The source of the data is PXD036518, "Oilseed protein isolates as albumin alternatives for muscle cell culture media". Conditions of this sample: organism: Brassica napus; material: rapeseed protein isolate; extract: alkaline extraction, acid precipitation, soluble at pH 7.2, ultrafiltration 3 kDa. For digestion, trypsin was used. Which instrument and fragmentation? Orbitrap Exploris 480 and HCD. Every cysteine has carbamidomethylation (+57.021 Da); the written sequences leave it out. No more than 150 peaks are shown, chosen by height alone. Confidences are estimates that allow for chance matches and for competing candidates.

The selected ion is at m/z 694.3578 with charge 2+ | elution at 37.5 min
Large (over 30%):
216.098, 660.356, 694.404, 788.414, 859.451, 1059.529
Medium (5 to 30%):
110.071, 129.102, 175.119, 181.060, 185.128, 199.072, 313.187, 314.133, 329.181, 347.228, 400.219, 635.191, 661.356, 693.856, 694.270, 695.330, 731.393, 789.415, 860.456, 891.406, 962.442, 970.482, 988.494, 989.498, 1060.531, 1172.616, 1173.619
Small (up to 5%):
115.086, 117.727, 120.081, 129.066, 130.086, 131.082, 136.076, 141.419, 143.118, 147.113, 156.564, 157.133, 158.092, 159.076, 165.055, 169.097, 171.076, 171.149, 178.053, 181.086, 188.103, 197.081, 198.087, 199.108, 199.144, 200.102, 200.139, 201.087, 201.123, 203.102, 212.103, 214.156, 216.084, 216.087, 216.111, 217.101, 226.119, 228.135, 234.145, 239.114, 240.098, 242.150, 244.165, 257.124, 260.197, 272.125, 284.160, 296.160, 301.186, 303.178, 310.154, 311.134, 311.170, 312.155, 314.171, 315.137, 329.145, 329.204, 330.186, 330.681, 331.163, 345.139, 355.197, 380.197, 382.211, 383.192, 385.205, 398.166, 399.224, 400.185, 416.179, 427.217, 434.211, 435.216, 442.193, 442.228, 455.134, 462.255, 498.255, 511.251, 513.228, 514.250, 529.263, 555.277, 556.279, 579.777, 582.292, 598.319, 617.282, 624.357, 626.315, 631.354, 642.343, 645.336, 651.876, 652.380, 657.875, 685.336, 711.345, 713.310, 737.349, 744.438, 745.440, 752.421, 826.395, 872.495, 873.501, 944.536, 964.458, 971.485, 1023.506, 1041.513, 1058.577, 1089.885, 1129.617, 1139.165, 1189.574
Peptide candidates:
  SQIAEAGAPTDISK	firm, 99%
Mods: none
Formula: C58H98N16O23
Theoretical neutral mass: 1386.6991 Da
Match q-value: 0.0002
Neutral mass: 1386.701 Da
Residues whose order the peaks leave open: S1-Q2, P9-T10
Fragment matches: {"147.113": "y1", "234.145": "y2", "347.228": "y3", "462.255": "y4", "660.356": "y6", "731.393": "y7", "788.414": "y8", "859.451": "y9", "988.494": "y10", "1059.529": "y11", "1172.616": "y12", "216.098": "b2", "329.181": "b3", "400.219": "b4", "529.263": "b5", "129.102": "y1-H2O", "130.086": "y1-NH3", "642.343": "y6-H2O", "970.482": "y10-H2O", "1041.513": "y11-H2O", "198.087": "b2-H2O", "199.072": "b2-NH3", "311.170": "b3-H2O", "312.155": "b3-NH3", "382.211": "b4-H2O", "383.192": "b4-NH3", "511.251": "b5-H2O", "582.292": "b6-H2O", "188.103": "a2", "301.186": "a3", "129.066": "internal-AG", "157.133": "internal-IA-CO", "169.097": "internal-AP", "185.128": "internal-IA", "199.108": "internal-PT", "200.102": "internal-AGA", "201.087": "internal-AE", "201.123": "internal-IS", "214.156": "internal-QI-CO", "226.119": "internal-GAP", "242.150": "internal-QI", "272.125": "internal-AEA", "296.160": "internal-IAE-H2O", "314.133": "internal-PTD", "314.171": "internal-IAE", "329.145": "internal-AEAG", "385.205": "internal-IAEA", "427.217": "internal-PTDI", "442.228": "internal-QIAE", "514.250": "internal-PTDIS", "217.101": "b2 isotope", "315.137": "internal-PTD isotope", "330.186": "b3 isotope", "661.356": "y6 isotope", "789.415": "y8 isotope", "860.456": "y9 isotope", "971.485": "y10-H2O isotope", "989.498": "y10 isotope", "1060.531": "y11 isotope", "1173.619": "y12 isotope"}
Probably co-isolated: VVNIAAEEDQTAK, charge 2, m/z 694.36; its peaks: b2 199.144, b3 313.187, y8 891.406, y9 962.442, y11 1189.574